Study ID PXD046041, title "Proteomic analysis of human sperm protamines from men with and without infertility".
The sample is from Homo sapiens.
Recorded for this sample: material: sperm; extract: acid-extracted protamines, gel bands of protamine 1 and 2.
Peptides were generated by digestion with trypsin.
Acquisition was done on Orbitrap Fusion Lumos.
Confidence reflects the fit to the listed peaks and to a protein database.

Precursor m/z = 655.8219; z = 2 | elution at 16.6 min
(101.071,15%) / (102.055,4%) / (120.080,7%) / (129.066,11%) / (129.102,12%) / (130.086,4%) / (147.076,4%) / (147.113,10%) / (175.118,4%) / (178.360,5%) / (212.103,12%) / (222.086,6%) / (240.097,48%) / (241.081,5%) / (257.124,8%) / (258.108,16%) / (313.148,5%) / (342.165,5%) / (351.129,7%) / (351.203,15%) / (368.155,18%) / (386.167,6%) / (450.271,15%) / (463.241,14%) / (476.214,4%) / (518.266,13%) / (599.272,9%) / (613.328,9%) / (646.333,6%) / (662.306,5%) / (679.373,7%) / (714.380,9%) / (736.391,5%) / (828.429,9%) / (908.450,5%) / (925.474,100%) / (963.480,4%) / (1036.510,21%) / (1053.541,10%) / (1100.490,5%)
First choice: EQQPNTYVGFK
Chance of being right: 99%
Mods: none
Elemental formula: C59H87N15O19
Calculated mass: 1309.6303 Da
Bond coverage: 8 of 10
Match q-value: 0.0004
From protein: High mobility group protein B4 (HMGB4, Q8WW32)
Organism: Homo sapiens
Observed mass: 1309.629 Da
Order taken from the database: E1-Q2, G9-F10
Marked peaks: imm(Q) (101.071) | a1 (102.055) | imm(F) (120.080) | y1-18 (129.102) | y1-17 (130.086) | y1 (147.113) | int. PN (212.103) | b2-18 (240.097) | b2-17 (241.081) | int. QQ (257.124) | b2 (258.108) | int. PNT (313.148) | y3 (351.203) | b3-18 (368.155) | b3 (386.167) | y4 (450.271) | y8^2 (463.241) | int. PNTY (476.214) | y9-18^2 (518.266) | y5 (613.328) | y6 (714.380) | y7 (828.429) | y8-17 (908.450) | y8 (925.474) | y9-17 (1036.510) | y9 (1053.541)